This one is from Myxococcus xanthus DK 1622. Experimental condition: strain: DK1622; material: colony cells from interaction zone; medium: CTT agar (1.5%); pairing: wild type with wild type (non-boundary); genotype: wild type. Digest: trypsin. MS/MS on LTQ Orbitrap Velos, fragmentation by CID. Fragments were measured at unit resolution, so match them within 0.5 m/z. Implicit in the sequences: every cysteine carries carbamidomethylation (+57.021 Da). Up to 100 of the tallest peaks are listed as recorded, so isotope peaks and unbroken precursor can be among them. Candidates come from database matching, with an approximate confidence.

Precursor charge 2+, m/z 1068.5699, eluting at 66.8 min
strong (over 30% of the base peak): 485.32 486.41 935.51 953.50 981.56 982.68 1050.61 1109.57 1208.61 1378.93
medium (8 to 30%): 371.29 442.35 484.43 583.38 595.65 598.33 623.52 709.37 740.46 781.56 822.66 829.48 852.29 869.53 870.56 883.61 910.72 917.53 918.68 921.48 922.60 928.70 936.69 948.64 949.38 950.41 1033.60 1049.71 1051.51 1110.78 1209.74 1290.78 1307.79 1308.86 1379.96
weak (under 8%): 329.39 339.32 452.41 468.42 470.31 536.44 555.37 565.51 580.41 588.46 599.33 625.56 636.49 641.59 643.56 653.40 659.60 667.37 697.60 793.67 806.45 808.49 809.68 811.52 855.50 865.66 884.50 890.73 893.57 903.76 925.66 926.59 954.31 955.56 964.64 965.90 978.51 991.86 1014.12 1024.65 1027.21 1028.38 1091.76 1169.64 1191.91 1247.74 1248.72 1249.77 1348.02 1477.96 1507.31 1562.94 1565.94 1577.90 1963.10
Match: VADAAGSSVAVVKPQSAFFER [90%]
Modified residues: none | Explained intensity: 41% | Bond coverage: 10 of 20 | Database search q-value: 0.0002 | Protein match: Orotidine 5'-phosphate decarboxylase (pyrF, P24220) | Location: 51-71 | Protein's organism: Myxococcus xanthus
Fragment annotation: 598.33 (y4), 884.50 (y7), 981.56 (y8), 1109.57 (y9), 1208.61 (y10), 1307.79 (y11), 1378.93 (y12), 1477.96 (y13), 890.73 (y17²⁺), 485.32 (b6), 829.48 (b10), 580.41 (y4-H2O), 1290.78 (y11-NH3), 339.32 (b4-H2O), 740.46 (b9-H2O), 811.52 (b10-H2O), 329.39 (a4), 982.68 (y8 M+1), 1209.74 (y10 M+1), 1308.86 (y11 M+1), 1379.96 (y12 M+1)